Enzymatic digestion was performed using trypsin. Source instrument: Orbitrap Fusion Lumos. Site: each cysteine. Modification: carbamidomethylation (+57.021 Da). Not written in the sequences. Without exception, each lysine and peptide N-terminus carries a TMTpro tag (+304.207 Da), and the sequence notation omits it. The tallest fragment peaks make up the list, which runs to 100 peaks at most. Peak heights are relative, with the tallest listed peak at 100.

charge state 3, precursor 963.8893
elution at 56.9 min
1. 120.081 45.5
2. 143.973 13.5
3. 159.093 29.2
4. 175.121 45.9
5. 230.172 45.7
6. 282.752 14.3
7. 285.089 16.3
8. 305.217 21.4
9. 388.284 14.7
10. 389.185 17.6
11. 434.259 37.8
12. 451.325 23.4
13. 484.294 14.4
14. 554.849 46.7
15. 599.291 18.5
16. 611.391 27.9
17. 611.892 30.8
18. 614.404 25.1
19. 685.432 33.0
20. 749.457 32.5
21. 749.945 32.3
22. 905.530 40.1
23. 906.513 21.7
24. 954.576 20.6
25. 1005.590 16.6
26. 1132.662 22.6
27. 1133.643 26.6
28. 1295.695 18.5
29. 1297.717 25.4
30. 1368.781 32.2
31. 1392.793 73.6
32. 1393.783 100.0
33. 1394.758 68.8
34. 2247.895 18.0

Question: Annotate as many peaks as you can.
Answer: 175.12 is y1, 614.40 is y5, 905.53 is y7, 1132.66 is y10, 1295.70 is y11, 1392.79 is y12, 434.26 is b1, 554.85 is b4^2, 611.39 is b5^2, 749.46 is b7^2, 484.29 is y4-17, 389.19 is int. PYGA, 120.08 is imm(F), 305.22 is intact tag, 611.89 is b5^2 iso1

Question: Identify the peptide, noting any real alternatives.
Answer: ELKELFEPYGAVYQINVLR 0.99

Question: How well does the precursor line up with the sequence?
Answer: The m/z should be 963.8838 in theory, so the error is +5.7 ppm.

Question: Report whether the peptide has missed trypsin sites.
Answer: The count is 1, after K3.

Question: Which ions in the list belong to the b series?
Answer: b1, b4, b5 and b7.

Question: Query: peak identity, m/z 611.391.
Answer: mz=611.391; ion=b5^2; description=the first 5 residues (ELKEL), charge 2+